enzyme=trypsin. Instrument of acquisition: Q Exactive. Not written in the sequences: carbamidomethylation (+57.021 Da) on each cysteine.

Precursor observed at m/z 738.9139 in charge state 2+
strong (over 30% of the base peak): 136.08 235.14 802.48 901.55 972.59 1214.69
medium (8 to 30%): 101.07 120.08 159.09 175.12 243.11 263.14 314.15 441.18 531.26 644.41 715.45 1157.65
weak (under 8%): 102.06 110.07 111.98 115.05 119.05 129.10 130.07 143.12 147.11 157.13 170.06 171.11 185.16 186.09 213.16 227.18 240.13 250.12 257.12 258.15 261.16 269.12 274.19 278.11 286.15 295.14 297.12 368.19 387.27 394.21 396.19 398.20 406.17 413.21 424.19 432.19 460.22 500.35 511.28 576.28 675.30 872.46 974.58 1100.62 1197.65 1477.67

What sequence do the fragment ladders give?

From precursor m/z 738.9139 and charge 2+, the neutral mass comes to 1475.813 Da.

y series, C-terminal residue first, counted from water plus a proton (19.018):
y1 175.12: +156.10 = R
y2 274.19: +99.07 = V
y3 387.27: +113.08 = L/I
y4 500.35: +113.08 = L/I
y6 644.41: +144.06 = a gap that may be G + S (this step gives no order)
y7 715.45: +71.04 = A
y8 802.48: +87.03 = S
y9 901.55: +99.07 = V
y10 972.59: +71.04 = A
y(n) 1157.65: +185.06 = residues not identified by this step
y(n) 1214.69: +57.04 = G
Between the last y ion and the whole peptide (MH+): 262.13 = a gap that may be V + Y (this step gives no order)

b series read N-terminus first; origin at a proton (1.007):
b2 263.14: +262.13 = a gap that may be V + Y (this step gives no order)
b(n) 576.28: +313.14 = residues not identified by this step

These steps get as far as <gap 262.13>G<gap 185.06>AVSA<gap 144.06>LLVR, leaving the gaps open. Any L could be I.

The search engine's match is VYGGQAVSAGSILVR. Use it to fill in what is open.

The gap of 262.13 is VY, calculated 262.132.
The gap of 185.06 is GQ, calculated 185.080.
The gap of 144.06 is GS, calculated 144.053.
Total: 1475.810 Da calculated, 1475.813 Da from the precursor.

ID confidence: confident, 99%
Annotated peaks: 802.48 -> y8; 136.08 -> Imm-Y; 901.55 -> y9; 972.59 -> y10; 1214.69 -> y13; 235.14 -> a2; 175.12 -> y1; 715.45 -> y7; 644.41 -> y6; 243.11 -> internal-GGQ; 263.14 -> b2; 314.15 -> internal-GGQA; 1157.65 -> y12; 101.07 -> Imm-Q; 186.09 -> internal-GQ; 406.17 -> internal-YGGQ; 576.28 -> b6; 171.11 -> internal-AV; 278.11 -> internal-YGG; 1197.65 -> y13-17; 143.12 -> internal-AV-28; 115.05 -> internal-GG; 387.27 -> y3; 185.16 -> internal-LV-28; 227.18 -> internal-IL; 274.19 -> y2; 213.16 -> internal-LV; 257.12 -> internal-GQA; 500.35 -> y4; 258.15 -> internal-AVS; 240.13 -> internal-AVS-18